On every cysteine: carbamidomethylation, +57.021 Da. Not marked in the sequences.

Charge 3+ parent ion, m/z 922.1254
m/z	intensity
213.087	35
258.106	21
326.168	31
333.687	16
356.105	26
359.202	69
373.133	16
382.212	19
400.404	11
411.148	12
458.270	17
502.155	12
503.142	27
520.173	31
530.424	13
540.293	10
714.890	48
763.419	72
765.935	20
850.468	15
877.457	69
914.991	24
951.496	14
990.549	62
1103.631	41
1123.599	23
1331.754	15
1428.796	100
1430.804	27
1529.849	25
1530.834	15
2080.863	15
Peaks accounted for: 359.202 = y3+, 458.270 = y4+, 333.687 = y6++, 763.419 = y7+, 382.212 = y7++, 877.457 = y8+, 990.549 = y9+, 1103.631 = y10+, 1331.754 = y12+, 1428.796 = y13+, 714.890 = y13++, 1529.849 = y14+, 850.468 = y16++, 914.991 = y17++, 258.106 = b2+, 373.133 = b3+, 520.173 = b4+, 356.105 = b3-NH3+, 502.155 = b4-H2O+, 503.142 = b4-NH3+, 213.087 = int(PD), 326.168 = int(PDI)
Best hit: QEDM(ox)PFTAEGLTPDIIINPHAVPSR
Estimated confidence: 99%
PTMs: oxidation on M4; Formula: C121H190N32O40S; Calculated monoisotopic mass: 2763.3538 Da; Precursor error: +0.2 ppm; Matched intensity: 83%; Cleavages seen: 15 of 24; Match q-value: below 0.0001; Species: Caenorhabditis elegans; Measured neutral mass: 2763.354 Da; Order taken from the database: Q1-E2, P5-A8, G10-L11, D14-I15, H20-A21, P23-R25

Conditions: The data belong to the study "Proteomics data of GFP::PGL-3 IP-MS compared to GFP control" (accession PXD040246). This one is from Caenorhabditis elegans. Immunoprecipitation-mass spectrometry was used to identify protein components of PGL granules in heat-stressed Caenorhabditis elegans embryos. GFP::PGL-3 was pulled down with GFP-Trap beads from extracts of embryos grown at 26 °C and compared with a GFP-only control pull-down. Conditions of this sample: material: embryos; treatment: heat stress (26 °C); extract: GFP-Trap immunoprecipitation. For digestion, trypsin was used. The fragmentation method was HCD, and the measurements were made on Orbitrap Exploris 480.